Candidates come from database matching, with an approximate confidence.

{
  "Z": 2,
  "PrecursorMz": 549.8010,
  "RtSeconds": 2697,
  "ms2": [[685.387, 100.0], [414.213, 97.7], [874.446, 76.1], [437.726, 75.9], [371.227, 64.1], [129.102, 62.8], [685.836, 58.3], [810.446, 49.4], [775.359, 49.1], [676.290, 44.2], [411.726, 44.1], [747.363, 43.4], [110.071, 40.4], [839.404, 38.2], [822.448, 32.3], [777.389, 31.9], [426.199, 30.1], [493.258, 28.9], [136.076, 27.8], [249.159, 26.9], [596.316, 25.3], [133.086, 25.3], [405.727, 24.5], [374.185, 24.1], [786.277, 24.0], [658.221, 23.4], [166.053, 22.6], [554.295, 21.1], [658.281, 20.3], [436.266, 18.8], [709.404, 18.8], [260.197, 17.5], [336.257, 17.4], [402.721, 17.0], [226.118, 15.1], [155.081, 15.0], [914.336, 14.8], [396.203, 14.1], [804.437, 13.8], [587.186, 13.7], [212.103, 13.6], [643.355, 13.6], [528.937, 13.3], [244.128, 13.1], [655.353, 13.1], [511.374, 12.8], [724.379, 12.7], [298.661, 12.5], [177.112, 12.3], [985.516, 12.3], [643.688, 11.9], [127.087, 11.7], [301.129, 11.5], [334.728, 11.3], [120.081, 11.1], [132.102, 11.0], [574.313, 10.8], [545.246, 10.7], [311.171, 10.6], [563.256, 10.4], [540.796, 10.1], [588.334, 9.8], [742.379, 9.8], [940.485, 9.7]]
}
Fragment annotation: [(132.102, "y1 +L"), (260.197, "y2 +K"), (588.334, "y5 +NVD"), (685.387, "y6 +P"), (822.448, "y7 +H"), (411.726, "y7 2+"), (985.516, "y8 +Y"), (493.258, "y8 2+"), (414.213, "b3 +IYH"), (724.379, "b6 +PNV"), (839.404, "b7 +D"), (804.437, "y7-H2O"), (402.721, "y7-H2O 2+"), (396.203, "b3-H2O"), (249.159, "a2"), (540.796, "parent-H2O 2+"), (311.171, "int. PNV"), (426.199, "int. PNVD"), (554.295, "int. PNVDK"), (110.071, "immonium H"), (136.076, "immonium Y")]
Match: IYHPNVDKL
Est. probability: 0.99
Modifications: none
Calculated mass: 1097.5869 Da
Precursor error: +0.5 ppm
Bond coverage: 7 of 8
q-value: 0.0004
Residues the ladder does not order: N5-V6

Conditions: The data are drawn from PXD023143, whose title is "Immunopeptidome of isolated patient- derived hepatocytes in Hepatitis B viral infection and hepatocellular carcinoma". Derived from Homo sapiens. Sample conditions: extract: HLA-I bound peptides (immunoprecipitation). Undigested sample; no protease applied. The measurements used Orbitrap Fusion Lumos as the mass spectrometer and HCD for fragmentation.